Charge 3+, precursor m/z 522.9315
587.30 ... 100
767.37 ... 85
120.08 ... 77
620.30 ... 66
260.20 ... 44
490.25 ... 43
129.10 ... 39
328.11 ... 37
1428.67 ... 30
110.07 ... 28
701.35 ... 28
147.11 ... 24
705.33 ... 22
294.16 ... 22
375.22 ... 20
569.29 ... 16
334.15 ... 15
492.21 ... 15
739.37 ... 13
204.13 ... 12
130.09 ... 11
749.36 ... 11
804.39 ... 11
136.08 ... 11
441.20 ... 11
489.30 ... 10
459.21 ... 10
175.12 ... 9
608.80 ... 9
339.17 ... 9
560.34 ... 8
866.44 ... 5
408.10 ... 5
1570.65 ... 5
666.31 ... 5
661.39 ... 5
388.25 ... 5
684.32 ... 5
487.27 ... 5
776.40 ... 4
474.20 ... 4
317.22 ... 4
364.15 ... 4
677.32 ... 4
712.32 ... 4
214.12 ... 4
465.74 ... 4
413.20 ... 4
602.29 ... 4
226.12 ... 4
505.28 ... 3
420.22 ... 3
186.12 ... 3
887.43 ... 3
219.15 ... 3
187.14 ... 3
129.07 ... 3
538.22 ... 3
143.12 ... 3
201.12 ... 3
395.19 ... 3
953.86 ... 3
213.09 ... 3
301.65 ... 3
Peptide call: KFGATDFVNPN[+0.9840]DLK - near certain
Modified residues: deamidation on N11
Elemental formula: C71H107N17O23
Calculated monoisotopic mass: 1565.7726 Da
Error: +0.1 ppm
Intensity explained: 72%
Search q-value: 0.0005
Protein match: S-(hydroxymethyl)glutathione dehydrogenase (BJF96_g2652, A0A2J8FS23)
Location: 237-250
Precursor neutral mass: 1565.773 Da
Interpreted peaks:
120.08: imm. F
129.07: internal GA
129.10: y1-H2O
130.09: y1-NH3
147.11: y1
186.12: internal VN-CO
213.09: internal PN[+0.9840]
214.12: internal VN
260.20: y2
294.16: y5²⁺
301.65: b6-H2O²⁺
328.11: internal PN[+0.9840]D
364.15: internal TDF
375.22: y3
441.20: internal PN[+0.9840]DL
487.27: b5-H2O
490.25: y4
505.28: b5
569.29: y5-H2O
587.30: y5
602.29: b6-H2O
608.80: y11-H2O²⁺
620.30: b6
684.32: y6-NH3
701.35: y6
739.37: a7
749.36: b7-H2O
767.37: b7
866.44: b8

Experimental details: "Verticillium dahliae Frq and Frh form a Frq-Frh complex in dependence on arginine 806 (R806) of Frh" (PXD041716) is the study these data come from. This sample is of Verticillium dahliae JR2 origin. The sample: strain: JR2; material: mycelium; medium: simulated xylem medium; time: 2 days; extract: GFP pull-down eluate. Protease used: trypsin. MS used: Q Exactive HF. Processing: isotope clusters collapsed and converted to charge 1; other peaks left as measured.